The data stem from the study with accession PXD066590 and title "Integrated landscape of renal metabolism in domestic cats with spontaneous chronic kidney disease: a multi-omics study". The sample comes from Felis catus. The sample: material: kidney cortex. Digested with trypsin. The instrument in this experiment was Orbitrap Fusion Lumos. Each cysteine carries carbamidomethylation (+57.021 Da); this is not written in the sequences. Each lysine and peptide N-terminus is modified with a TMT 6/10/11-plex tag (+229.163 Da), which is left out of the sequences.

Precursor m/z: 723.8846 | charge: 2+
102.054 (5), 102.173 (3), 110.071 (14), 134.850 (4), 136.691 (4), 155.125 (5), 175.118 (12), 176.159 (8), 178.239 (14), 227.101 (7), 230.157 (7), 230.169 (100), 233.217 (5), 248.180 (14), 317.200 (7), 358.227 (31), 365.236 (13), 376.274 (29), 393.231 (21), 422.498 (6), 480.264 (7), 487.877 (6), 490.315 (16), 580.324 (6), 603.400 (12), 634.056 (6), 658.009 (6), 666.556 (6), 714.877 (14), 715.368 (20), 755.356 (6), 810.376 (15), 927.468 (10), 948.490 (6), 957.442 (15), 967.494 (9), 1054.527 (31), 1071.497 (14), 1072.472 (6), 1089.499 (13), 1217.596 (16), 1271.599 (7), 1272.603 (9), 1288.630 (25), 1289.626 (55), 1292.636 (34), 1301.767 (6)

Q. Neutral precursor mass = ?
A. 1445.755 Da, the result of (m/z minus 1.00728) times 2.

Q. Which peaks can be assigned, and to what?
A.
y1: 376.274
y2: 490.315
y6: 967.494
y7: 1054.527
b1: 393.231
b2: 480.264
b5: 810.376
b6: 957.442
b7: 1071.497
a1: 365.236
a3: 580.324
p-H2O(2+): 714.877
p-NH3(2+): 715.368
intact tag: 230.169

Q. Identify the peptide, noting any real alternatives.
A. YSQDSFNK - confident

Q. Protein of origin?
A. Ras-related protein Rab (A0ABI7XWM5), residues 27 to 34.

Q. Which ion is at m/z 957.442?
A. At m/z 957.442 the ion is b6, which denotes the first 6 residues (YSQDSF), charge 1+.

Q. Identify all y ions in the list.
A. y1, y2, y6 and y7.